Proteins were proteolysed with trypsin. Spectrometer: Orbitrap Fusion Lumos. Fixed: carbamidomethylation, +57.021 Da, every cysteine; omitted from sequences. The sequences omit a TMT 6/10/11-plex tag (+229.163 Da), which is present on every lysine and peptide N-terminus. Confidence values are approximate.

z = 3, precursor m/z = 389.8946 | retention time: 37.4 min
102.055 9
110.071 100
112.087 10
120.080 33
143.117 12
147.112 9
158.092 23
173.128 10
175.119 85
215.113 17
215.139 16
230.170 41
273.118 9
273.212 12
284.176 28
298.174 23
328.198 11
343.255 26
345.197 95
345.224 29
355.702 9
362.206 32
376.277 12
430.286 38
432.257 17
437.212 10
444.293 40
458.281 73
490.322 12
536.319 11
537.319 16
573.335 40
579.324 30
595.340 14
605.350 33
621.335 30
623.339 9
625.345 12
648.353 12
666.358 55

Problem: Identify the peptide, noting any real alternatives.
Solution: DLHEVLGR - 99%

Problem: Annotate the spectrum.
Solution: 110.07 imm(H), 345.20 b1, 175.12 y1, 458.28 b2, 230.17 whole tag, 573.34 y5, 444.29 y4, 430.29 a2, 345.22 y3, 158.09 y1-NH3, 298.17 b3^2+, 215.11 y2-NH3, 595.34 b3, 328.20 y3-NH3, 112.09 imm(R-NH3), 355.70 y6^2+, 102.06 imm(E)